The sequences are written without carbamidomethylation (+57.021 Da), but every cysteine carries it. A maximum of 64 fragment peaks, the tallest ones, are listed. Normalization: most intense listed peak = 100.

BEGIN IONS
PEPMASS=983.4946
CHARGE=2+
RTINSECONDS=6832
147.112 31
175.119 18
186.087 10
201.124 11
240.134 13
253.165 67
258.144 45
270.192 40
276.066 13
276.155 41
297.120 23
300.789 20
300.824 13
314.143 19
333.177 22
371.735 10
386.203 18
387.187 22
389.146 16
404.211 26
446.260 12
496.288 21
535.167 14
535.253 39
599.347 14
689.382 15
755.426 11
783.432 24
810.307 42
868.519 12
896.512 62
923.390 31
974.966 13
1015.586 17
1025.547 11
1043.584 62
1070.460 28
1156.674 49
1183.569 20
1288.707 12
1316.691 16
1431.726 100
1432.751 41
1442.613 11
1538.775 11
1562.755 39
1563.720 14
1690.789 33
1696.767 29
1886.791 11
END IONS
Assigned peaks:
mz,ion
1431.73,b12
253.17,b2-NH3
1043.58,b9
896.51,b8
1156.67,b10
258.14,y2-H2O
810.31,y6
276.16,y2
270.19,b2
535.25,y4
1562.76,b13
923.39,y7
147.11,y1
1696.77,y14
1070.46,y8
404.21,y3
783.43,b7
387.19,y3-NH3
496.29,b4
386.20,y3-H2O
1015.59,a9
1316.69,b11
389.15,int LCD
974.97,parent-NH3++
276.07,int CD
868.52,a8
1288.71,a11
201.12,int SI
Candidates: {"IRPESSILFLCDMQEK": "99%"}
Modified residues: only the fixed ones
Elemental formula: C85H140N22O27S2
Theoretical neutral mass: 1964.9700 Da
Precursor error: +2.4 ppm
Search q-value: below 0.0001
From protein: Isochorismatase domain containing 2A (Isoc2a, A0A8I6GL72)
Location: 11-26
Precursor neutral mass: 1964.975 Da
Stretches of unproven order: I1-R2, P3-E4, S5-I7

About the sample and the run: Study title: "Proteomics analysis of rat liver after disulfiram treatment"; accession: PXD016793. Sample source (organism): Rattus norvegicus. Conditions of this sample: strain: Sprague-Dawley; material: liver; treatment: none (standard diet alone); dose: 0 mg/kg body weight; medium: standard diet; time: 12 weeks. Protein cleavage by trypsin. MS2 spectra: HCD, acquired on Q Exactive.